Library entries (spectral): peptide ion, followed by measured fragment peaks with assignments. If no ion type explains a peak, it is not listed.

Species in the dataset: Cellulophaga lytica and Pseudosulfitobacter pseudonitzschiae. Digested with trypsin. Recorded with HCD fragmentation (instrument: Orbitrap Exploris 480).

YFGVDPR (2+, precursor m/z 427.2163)
120.081:0.166 [immonium F]
136.076:0.524 [immonium Y]
175.119:0.059 [y1]
205.097:0.013 [int(FG)]
254.159:0.012 [y2-H2O]
255.145:0.033 [y2-NH3]
272.172:1.000 [y2]
283.144:0.376 [a2]
304.164:0.012 [int(FGV)]
311.139:0.069 [b2]
368.161:0.038 [b3]
419.192:0.041 [int(FGVD)]
543.288:0.297 [y5]
690.357:0.158 [y6]
Estimated probability: 99%

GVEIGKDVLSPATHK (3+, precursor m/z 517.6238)
102.055:0.055 [immonium E]
110.071:0.187 [immonium H]
129.102:1.000 [a2]
130.087:0.068 [y1-NH3]
143.118:0.208 [int(IG-CO)]
147.113:0.140 [y1]
157.097:0.347 [b2]
171.113:0.076 [int(IG)]
186.124:0.121 [int(GK)]
266.162:0.059 [y2-H2O]
268.153:0.059 [y5-H2O^2]
277.158:0.316 [y5^2]
284.171:0.138 [y2]
286.140:0.146 [b3]
320.673:0.128 [y6^2]
385.220:0.164 [y3]
400.219:0.063 [int(GKDV)]
407.206:0.057 [int(PATH)]
456.256:0.124 [y4]
535.299:0.073 [y5-H2O]
548.311:0.061 [b11^2]
553.310:0.680 [y5]
576.822:0.240 [y11^2]
622.329:0.087 [y6-H2O]
633.362:0.147 [y12^2]
640.341:0.525 [y6]
688.881:0.215 [y13-H2O^2]
697.887:0.318 [y13^2]
699.367:0.187 [b7]
753.428:0.196 [y7]
798.435:0.400 [b8]
852.496:0.055 [y8]
911.519:0.082 [b9]
967.525:0.188 [y9]
Estimated probability: 99%

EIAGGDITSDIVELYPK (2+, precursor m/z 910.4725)
102.056:0.069 [a1]
129.066:0.085 [int(AG)]
129.102:0.261 [y1-H2O]
136.076:0.094 [immonium Y]
147.113:0.123 [y1]
215.139:0.796 [a2]
225.124:0.082 [b2-H2O]
230.077:0.099 [int(GGD)]
242.150:0.068 [int(IAG)]
243.133:0.327 [b2]
244.165:0.495 [y2]
296.160:0.245 [b3-H2O]
301.115:0.597 [int(AGGD)]
314.171:0.092 [b3]
353.183:0.092 [b4-H2O]
407.229:0.388 [y3]
515.248:0.067 [a6]
520.314:0.135 [y4]
525.230:0.236 [b6-H2O]
543.241:0.196 [b6]
649.361:0.184 [y5]
739.362:0.075 [b8-H2O]
748.422:0.200 [y6]
861.507:0.118 [y7]
901.469:0.115 [prec-H2O^2]
976.536:0.141 [y8]
1063.566:0.496 [y9]
1164.617:1.000 [y10]
1277.700:0.257 [y11]
1431.726:0.082 [y13-H2O]
1432.735:0.086 [y13-H2O iso1]
1449.747:0.140 [y13]
1506.764:0.293 [y14]
1577.807:0.235 [y15]
Estimated probability: 99%